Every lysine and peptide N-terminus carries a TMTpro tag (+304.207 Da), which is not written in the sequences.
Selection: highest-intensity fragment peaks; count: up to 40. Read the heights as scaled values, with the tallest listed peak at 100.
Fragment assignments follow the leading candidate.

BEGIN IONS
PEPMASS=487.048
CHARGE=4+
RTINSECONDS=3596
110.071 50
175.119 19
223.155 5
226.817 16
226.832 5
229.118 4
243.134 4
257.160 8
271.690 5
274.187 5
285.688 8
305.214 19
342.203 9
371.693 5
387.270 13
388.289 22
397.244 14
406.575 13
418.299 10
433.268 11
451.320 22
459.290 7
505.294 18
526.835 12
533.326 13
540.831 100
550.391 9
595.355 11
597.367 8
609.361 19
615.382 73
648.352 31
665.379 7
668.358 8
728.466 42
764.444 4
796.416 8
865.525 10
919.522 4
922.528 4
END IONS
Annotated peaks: 110.071 -> immonium H; 175.119 -> y1+; 229.118 -> int EV; 243.134 -> int IE; 257.160 -> y2-NH3+; 274.187 -> y2+; 305.214 -> intact tag; 342.203 -> int IEV; 387.270 -> y3+; 406.575 -> b5+++; 418.299 -> b1+; 433.268 -> y7++; 533.326 -> b2+; 540.831 -> b4++; 597.367 -> y5-H2O+; 609.361 -> b5++; 615.382 -> y5+; 648.352 -> b3+; 728.466 -> y6+; 764.444 -> y10++; 865.525 -> y7+
Suggested sequence: IN(deam)DKHIEVIVR
Estimated confidence: confident, 99%
Chemical formula: C75[13C]14H151N19[15N]4O24
Explained intensity: 71%
Backbone bonds with an ion: 9 of 10
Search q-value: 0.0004
Measured neutral mass: 1944.163 Da

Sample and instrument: Peptides were produced with trypsin as the protease. The mass spectrometer used for acquisition was Orbitrap Fusion Lumos.